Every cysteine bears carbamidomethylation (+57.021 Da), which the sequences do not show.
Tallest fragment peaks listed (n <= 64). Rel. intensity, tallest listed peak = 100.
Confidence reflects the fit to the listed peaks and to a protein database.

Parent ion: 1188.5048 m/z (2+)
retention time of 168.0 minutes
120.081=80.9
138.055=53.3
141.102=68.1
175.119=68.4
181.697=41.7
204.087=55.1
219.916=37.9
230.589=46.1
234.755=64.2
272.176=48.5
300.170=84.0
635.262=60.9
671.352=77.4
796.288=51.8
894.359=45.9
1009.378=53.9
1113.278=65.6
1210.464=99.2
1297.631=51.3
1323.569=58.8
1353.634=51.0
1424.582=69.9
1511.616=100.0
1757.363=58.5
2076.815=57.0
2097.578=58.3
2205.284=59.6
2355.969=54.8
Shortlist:
- LWSSEDFSTLNSDMGAGCWGR: 90%
Modifications: only the fixed ones
Molecular formula: C101H146N28O35S2
Calculated mass: 2374.9947 Da
Cleavages seen: 9 of 20
Source protein: Galactocerebrosidase (GALC, P54803)
Location: 270-290
Peak annotations: 175.119 y1+, 635.262 y5+, 894.359 y8+, 1009.378 y9+, 1210.464 y11+, 1323.569 y12+, 1424.582 y13+, 1511.616 y14+, 2076.815 y19+, 300.170 b2+, 272.176 a2+, 120.081 imm F

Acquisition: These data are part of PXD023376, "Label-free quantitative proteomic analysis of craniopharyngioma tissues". Organism: Homo sapiens. Recorded for this sample: material: tumor tissue; clinical group: adamantinomatous craniopharyngioma. Digestion of the proteins employed trypsin. Recorded with HCD fragmentation (instrument: Q Exactive Plus).